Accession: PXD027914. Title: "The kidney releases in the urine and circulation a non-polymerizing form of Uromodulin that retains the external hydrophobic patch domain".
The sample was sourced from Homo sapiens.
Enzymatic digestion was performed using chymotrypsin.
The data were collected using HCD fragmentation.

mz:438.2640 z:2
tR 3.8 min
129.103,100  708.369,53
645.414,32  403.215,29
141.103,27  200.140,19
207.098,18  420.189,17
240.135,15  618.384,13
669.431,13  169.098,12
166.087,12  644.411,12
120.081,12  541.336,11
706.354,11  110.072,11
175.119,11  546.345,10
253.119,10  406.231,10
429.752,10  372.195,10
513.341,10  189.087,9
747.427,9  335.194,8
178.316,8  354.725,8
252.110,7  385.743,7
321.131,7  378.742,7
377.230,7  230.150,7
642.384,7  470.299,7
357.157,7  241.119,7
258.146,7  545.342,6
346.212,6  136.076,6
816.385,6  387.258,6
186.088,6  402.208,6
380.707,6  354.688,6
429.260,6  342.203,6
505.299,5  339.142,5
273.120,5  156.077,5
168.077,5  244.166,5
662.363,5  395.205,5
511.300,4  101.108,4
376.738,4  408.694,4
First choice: KELVAKTS
Confidence in the match: 99%
Modifications: none; Intensity explained: 26%; Cleavages seen: 7 of 7; Protein's organism: Homo sapiens; Precursor neutral mass: 874.513 Da; Cleavage: one end was not made by the enzyme; Residues the ladder does not order: none
Peak identities:
- 207.098: y2
- 335.194: y3
- 406.231: y4
- 505.299: y5
- 618.384: y6
- 747.427: y7
- 258.146: b2
- 470.299: b4
- 541.336: b5
- 669.431: b6
- 385.743: b7^2+
- 189.087: y2-H2O
- 240.135: b2-H2O
- 241.119: b2-NH3
- 376.738: b7-H2O^2+
- 377.230: b7-NH3^2+
- 101.108: a1
- 230.150: a2
- 513.341: a5
- 429.260: parent-H2O^2+
- 429.752: parent-NH3^2+
- 342.203: internal-ELV